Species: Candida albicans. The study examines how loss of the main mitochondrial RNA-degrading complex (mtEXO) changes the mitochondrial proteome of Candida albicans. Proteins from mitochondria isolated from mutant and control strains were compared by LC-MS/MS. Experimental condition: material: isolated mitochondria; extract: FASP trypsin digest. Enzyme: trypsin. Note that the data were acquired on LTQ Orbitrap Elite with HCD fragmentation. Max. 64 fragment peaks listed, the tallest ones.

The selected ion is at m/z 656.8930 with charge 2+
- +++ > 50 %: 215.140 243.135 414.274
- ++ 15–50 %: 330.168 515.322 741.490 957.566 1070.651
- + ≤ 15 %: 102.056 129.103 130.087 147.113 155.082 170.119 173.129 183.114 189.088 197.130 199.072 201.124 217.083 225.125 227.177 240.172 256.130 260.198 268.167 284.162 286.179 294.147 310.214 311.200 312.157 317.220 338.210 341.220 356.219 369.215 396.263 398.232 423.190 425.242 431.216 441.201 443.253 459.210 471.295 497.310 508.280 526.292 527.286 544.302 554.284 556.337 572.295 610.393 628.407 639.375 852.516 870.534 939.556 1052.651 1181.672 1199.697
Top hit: IELSELLTPGLK
Certainty: very high, 99%
PTMs: none; Chemical formula: C60H105N13O19; Monoisotopic mass: 1311.7650 Da; Precursor error: +4.9 ppm; Bonds covered: 11 of 11; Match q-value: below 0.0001; Protein match: Mitochondrial outer membrane protein porin (POR1, P83781); Location: 84-95; Precursor neutral mass: 1311.771 Da; Order taken from the database: none
Labelled peaks: {"102.056": "E immonium", "129.103": "y1-H2O", "130.087": "y1-NH3", "147.113": "y1", "155.082": "int PG", "173.129": "int LS-CO", "183.114": "int LS-H2O", "189.088": "int SE-CO", "199.072": "int SE-H2O", "201.124": "int LS", "215.140": "a2", "217.083": "int SE", "225.125": "b2-H2O", "227.177": "int LL", "243.135": "b2", "256.130": "int TPG", "260.198": "y2", "268.167": "int PGL", "312.157": "int ELS-H2O", "317.220": "y3", "330.168": "int ELS", "338.210": "b3-H2O", "356.219": "b3", "369.215": "int LTPG", "396.263": "y4-H2O", "414.274": "y4", "425.242": "b4-H2O", "443.253": "b4", "459.210": "int ELSE", "497.310": "y5-H2O", "515.322": "y5", "544.302": "a5", "554.284": "b5-H2O", "572.295": "b5", "610.393": "y6-H2O", "628.407": "y6", "741.490": "y7", "852.516": "y8-H2O", "870.534": "y8", "939.556": "y9-H2O", "957.566": "y9", "1052.651": "y10-H2O", "1070.651": "y10", "1199.697": "y11"}